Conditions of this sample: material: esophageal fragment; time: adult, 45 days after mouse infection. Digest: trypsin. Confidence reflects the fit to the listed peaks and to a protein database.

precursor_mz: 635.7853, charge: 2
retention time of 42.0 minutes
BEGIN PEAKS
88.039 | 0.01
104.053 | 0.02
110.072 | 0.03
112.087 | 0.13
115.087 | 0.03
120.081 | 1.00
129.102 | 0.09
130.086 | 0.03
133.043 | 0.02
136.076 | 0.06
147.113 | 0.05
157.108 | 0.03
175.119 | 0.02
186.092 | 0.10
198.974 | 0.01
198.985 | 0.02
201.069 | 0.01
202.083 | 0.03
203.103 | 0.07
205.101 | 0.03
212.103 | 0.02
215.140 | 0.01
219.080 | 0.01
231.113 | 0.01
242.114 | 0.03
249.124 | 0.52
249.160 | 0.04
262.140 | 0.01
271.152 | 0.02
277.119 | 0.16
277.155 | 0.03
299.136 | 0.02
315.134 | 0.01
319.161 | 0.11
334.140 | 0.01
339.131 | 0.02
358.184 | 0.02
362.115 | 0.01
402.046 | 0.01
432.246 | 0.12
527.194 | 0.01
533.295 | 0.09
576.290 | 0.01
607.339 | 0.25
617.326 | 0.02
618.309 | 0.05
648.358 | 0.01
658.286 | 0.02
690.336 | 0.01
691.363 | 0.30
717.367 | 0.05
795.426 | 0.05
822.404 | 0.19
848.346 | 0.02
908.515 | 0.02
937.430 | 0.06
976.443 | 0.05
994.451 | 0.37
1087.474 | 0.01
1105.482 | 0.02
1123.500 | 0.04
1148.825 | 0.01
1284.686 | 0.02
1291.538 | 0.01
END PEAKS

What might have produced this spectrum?
  FEGN[Deamidated]MGTTLGDK [very high, 99%]

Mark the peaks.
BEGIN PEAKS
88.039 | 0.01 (imm(D))
104.053 | 0.02 (imm(M))
110.072 | 0.03 (?)
112.087 | 0.13 (?)
115.087 | 0.03 (?)
120.081 | 1.00 (imm(F))
129.102 | 0.09 (y1-H2O)
130.086 | 0.03 (y1-NH3)
133.043 | 0.02 (?)
136.076 | 0.06 (?)
147.113 | 0.05 (y1)
157.108 | 0.03 (?)
175.119 | 0.02 (?)
186.092 | 0.10 (?)
198.974 | 0.01 (?)
198.985 | 0.02 (?)
201.069 | 0.01 (?)
202.083 | 0.03 (?)
203.103 | 0.07 (int(TT))
205.101 | 0.03 (?)
212.103 | 0.02 (?)
215.140 | 0.01 (int(TL))
219.080 | 0.01 (?)
231.113 | 0.01 (?)
242.114 | 0.03 (?)
249.124 | 0.52 (a2)
249.160 | 0.04 (?)
262.140 | 0.01 (y2)
271.152 | 0.02 (?)
277.119 | 0.16 (b2)
277.155 | 0.03 (?)
299.136 | 0.02 (?)
315.134 | 0.01 (?)
319.161 | 0.11 (y3)
334.140 | 0.01 (b3)
339.131 | 0.02 (?)
358.184 | 0.02 (?)
362.115 | 0.01 (?)
402.046 | 0.01 (?)
432.246 | 0.12 (y4)
527.194 | 0.01 (?)
533.295 | 0.09 (y5)
576.290 | 0.01 (?)
607.339 | 0.25 (?)
617.326 | 0.02 (?)
618.309 | 0.05 (?)
648.358 | 0.01 (?)
658.286 | 0.02 (?)
690.336 | 0.01 (?)
691.363 | 0.30 (y7)
717.367 | 0.05 (?)
795.426 | 0.05 (?)
822.404 | 0.19 (y8)
848.346 | 0.02 (?)
908.515 | 0.02 (?)
937.430 | 0.06 (y9)
976.443 | 0.05 (y10-H2O)
994.451 | 0.37 (y10)
1087.474 | 0.01 (?)
1105.482 | 0.02 (y11-H2O)
1123.500 | 0.04 (y11)
1148.825 | 0.01 (?)
1284.686 | 0.02 (?)
1291.538 | 0.01 (?)
END PEAKS

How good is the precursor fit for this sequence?
The computed m/z is 635.7846; the error is therefore +1.0 ppm.

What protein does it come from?
Fructose-bisphosphate aldolase (P53442), residues 343 to 354.

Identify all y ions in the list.
y1, y2, y3, y4, y5, y7, y8, y9, y10 and y11.

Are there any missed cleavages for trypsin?
Zero.